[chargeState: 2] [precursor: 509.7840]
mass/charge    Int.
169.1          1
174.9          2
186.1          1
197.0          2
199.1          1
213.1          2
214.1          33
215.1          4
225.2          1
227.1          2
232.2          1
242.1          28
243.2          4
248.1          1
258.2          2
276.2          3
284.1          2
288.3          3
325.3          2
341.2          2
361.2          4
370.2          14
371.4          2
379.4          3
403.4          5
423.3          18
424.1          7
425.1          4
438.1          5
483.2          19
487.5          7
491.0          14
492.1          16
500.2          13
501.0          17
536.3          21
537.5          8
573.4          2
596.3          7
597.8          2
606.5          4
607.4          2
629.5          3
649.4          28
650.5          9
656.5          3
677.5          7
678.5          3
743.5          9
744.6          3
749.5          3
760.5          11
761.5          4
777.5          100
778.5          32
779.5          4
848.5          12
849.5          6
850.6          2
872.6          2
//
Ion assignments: a2 at 214.1 | b2 at 242.1 | y2 at 276.2 | y5++ at 325.3 | b3 at 370.2 | b3 isotope at 371.4 | y3 at 423.3 | b4 at 483.2 | parent-H2O++ at 501.0 | y4 at 536.3 | y4 isotope at 537.5 | b5 at 596.3 | y5 at 649.4 | y5 isotope at 650.5 | b6 at 743.5 | b6 isotope at 744.6 | y6 at 777.5 | y6 isotope at 778.5 | y7 at 848.5 | y7 isotope at 849.5
Ranked matches: {"[+57.0215]-LAQLLM[+15.9949]EK": 0.85}
Monoisotopic mass: 1017.5529 Da
Bonds covered: 6 of 7
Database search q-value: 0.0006
Protein: Cell division protein ftsH (D5086_0000286150, A0A4U5MZV7)
Residues: 675-682
Precursor neutral mass: 1017.553 Da
Residues the ladder does not order: E7-K8

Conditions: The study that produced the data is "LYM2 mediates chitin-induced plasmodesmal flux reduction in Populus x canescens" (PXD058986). The sample originates from Populus tremula x Populus alba. Conditions of this sample: strain: INRA 717-1B4; material: leaf; extract: chitin bead affinity pull-down, SDS-PAGE gel slice in-gel tryptic digest. Digestion of the proteins employed trypsin. Mass spectrometer: LTQ Orbitrap Velos. Low-resolution MS/MS; allow 0.5 m/z on fragment masses.